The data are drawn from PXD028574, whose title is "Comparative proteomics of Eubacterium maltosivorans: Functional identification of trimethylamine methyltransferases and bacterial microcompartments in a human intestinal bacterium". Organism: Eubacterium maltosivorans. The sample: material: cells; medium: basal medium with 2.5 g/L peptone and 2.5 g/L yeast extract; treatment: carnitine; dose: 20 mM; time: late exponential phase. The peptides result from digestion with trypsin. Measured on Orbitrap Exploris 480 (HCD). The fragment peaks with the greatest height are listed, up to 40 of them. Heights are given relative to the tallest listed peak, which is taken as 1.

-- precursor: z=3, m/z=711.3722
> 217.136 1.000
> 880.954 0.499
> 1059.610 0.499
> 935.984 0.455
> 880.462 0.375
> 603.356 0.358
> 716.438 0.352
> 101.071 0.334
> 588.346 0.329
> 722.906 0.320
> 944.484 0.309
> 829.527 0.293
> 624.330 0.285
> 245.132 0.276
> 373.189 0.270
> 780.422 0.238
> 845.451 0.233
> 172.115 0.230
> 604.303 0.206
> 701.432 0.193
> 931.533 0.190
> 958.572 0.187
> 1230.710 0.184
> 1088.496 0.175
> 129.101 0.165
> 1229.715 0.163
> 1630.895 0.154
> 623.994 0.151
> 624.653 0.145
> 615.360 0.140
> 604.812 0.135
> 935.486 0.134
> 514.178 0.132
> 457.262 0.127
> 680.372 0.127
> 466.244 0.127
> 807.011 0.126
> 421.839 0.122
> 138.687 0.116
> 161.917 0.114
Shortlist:
* MIQAEDSQGLTEILSNVRK	99%
Modifications: none
Elemental formula: C89H154N26O32S
Backbone bonds with an ion: 10 of 18
Species: Eubacterium maltosivorans
Ions assigned:
y5	603.356
y6	716.438
y7	829.527
y8	958.572
y9	1059.610
y11	1229.715
y11²⁺	615.360
y13²⁺	722.906
y14²⁺	780.422
y16²⁺	880.462
y17²⁺	944.484
b2	245.132
b3	373.189
y1-H2O	129.101
y17-H2O²⁺	935.486
y17-NH3²⁺	935.984
a2	217.136
internal LTEI	457.262
immonium Q	101.071
y11 isotope	1230.710